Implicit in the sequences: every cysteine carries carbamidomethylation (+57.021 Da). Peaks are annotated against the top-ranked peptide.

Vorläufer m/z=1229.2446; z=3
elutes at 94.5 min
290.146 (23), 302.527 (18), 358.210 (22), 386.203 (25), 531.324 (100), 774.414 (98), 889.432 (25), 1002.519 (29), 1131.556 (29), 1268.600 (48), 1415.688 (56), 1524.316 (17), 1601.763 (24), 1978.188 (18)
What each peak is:
- 290.15: y2 +DR
- 531.32: y4 +KI
- 774.41: y6 +QD
- 889.43: y7 +D
- 1002.52: y8 +I
- 1131.56: y9 +E
- 1268.60: y10 +H
- 1415.69: y11 +F
- 1601.76: y13 +SV
- 386.20: b5
- 358.21: a5
Likeliest peptide: GLSGAQFDGNGNYTFGLQEQSVFHEIDQDKIDR
How sure: 0.90
Modified residues: none
Elemental formula: C160H237N45O56
Calculated monoisotopic mass: 3684.7081 Da
Cleavages seen: 10 of 32
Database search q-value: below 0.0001
Residues whose order the peaks leave open: G1-A5, Q6-Q20, S21-V22, Q28-D29, K30-I31, D32-R33

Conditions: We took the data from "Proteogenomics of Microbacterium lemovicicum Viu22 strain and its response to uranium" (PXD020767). Organism: Microbacterium sp. LEw-1055. Sample details: strain: Viu22. Proteolytic enzyme: trypsin. Measurements were performed with Q Exactive HF as the instrument.